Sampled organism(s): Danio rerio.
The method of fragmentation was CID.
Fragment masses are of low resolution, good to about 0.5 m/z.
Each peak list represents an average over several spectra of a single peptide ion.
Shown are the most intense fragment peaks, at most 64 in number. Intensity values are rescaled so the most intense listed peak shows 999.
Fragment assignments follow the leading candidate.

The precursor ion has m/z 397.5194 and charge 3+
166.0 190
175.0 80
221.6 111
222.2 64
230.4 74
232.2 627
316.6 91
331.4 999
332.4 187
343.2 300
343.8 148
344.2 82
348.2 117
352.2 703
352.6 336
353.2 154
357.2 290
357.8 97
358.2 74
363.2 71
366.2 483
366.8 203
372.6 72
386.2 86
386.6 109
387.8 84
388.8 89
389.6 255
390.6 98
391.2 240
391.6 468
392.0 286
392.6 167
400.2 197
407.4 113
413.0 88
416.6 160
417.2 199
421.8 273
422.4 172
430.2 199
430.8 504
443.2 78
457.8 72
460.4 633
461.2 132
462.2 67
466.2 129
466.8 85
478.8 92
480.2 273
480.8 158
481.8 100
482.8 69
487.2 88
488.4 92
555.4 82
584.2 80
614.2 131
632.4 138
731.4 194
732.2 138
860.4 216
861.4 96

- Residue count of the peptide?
  Peptide length = 10 residues.

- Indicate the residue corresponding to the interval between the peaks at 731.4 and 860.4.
  Gap 129.0: glutamate (E), residue mass 129.0.

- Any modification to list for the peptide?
  None to report.

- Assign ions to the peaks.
  232.2 y2
331.4 y3
460.4 y4
632.4 b5
731.4 b6
366.2 b6++
860.4 b7
430.8 b7++
480.2 b8++
421.8 b7-H2O++
391.6 p-H2O+++
461.2 y4 isotope
861.4 b7 isotope

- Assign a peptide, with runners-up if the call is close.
  SYHEDVEVGR
ID confidence: 99%
Alternatives: n/a

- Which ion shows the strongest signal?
  m/z 331.4 is assigned as y3, that is, the last 3 residues (VGR), charge 1+.

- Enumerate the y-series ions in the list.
  y2, y3 and y4.

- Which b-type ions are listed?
  b5, b6, b7 and b8.

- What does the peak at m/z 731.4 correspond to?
  m/z 731.4 corresponds to b6, i.e. the first 6 residues (SYHEDV), charge 1+.